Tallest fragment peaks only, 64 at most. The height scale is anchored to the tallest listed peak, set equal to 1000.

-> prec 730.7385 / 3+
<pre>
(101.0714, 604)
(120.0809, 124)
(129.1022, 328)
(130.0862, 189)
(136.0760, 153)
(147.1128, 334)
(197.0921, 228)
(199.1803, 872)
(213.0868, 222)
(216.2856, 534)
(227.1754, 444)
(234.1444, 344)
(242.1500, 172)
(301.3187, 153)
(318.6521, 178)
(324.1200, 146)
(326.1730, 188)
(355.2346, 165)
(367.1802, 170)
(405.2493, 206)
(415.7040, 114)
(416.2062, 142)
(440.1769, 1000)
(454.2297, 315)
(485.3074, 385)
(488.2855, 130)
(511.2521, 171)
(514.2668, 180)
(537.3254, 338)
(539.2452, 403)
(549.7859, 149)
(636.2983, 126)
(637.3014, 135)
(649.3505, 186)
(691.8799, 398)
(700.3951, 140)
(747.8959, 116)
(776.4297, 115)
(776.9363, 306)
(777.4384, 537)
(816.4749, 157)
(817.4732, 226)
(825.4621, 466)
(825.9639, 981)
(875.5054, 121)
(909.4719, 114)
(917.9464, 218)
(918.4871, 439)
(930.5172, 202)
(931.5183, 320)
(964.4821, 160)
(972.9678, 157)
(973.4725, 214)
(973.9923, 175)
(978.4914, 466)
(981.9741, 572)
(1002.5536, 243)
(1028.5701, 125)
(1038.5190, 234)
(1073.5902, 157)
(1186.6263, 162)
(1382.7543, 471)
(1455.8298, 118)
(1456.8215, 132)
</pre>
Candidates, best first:
1) LLQPDLQPVSASQLYPRHK (0.90)
PTMs: none
Calculated mass: 2189.1957 Da
Precursor error: -0.9 ppm
Bond coverage: 8 of 18
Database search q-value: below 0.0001
Species: Mus musculus
Precursor neutral mass: 2189.194 Da
Annotation:
<pre>
(101.0714, 604) (Imm-Q)
(120.0809, 124) (?)
(129.1022, 328) (y1-H2O)
(130.0862, 189) (y1-NH3)
(136.0760, 153) (Imm-Y)
(147.1128, 334) (y1)
(197.0921, 228) (?)
(199.1803, 872) (a2)
(213.0868, 222) (?)
(216.2856, 534) (?)
(227.1754, 444) (b2)
(234.1444, 344) (?)
(242.1500, 172) (?)
(301.3187, 153) (?)
(318.6521, 178) (?)
(324.1200, 146) (?)
(326.1730, 188) (int PDL)
(355.2346, 165) (b3)
(367.1802, 170) (?)
(405.2493, 206) (?)
(415.7040, 114) (?)
(416.2062, 142) (?)
(440.1769, 1000) (?)
(454.2297, 315) (int LQPD)
(485.3074, 385) (?)
(488.2855, 130) (?)
(511.2521, 171) (?)
(514.2668, 180) (?)
(537.3254, 338) (y4)
(539.2452, 403) (?)
(549.7859, 149) (?)
(636.2983, 126) (?)
(637.3014, 135) (?)
(649.3505, 186) (?)
(691.8799, 398) (y12(2+))
(700.3951, 140) (y5)
(747.8959, 116) (?)
(776.4297, 115) (?)
(776.9363, 306) (?)
(777.4384, 537) (?)
(816.4749, 157) (?)
(817.4732, 226) (?)
(825.4621, 466) (?)
(825.9639, 981) (?)
(875.5054, 121) (?)
(909.4719, 114) (?)
(917.9464, 218) (?)
(918.4871, 439) (y16(2+))
(930.5172, 202) (?)
(931.5183, 320) (?)
(964.4821, 160) (?)
(972.9678, 157) (?)
(973.4725, 214) (?)
(973.9923, 175) (?)
(978.4914, 466) (?)
(981.9741, 572) (?)
(1002.5536, 243) (?)
(1028.5701, 125) (y8)
(1038.5190, 234) (?)
(1073.5902, 157) (b10-H2O)
(1186.6263, 162) (y10)
(1382.7543, 471) (y12)
(1455.8298, 118) (?)
(1456.8215, 132) (?)
</pre>

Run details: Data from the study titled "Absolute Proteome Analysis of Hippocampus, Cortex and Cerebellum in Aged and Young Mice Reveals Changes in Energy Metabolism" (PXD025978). Organism of origin: Mus musculus. Sample conditions: strain: C57BL/10J; extract: SDS lysate, MED FASP LysC and trypsin digest. Digest: trypsin. These are HCD spectra acquired on Q Exactive HF.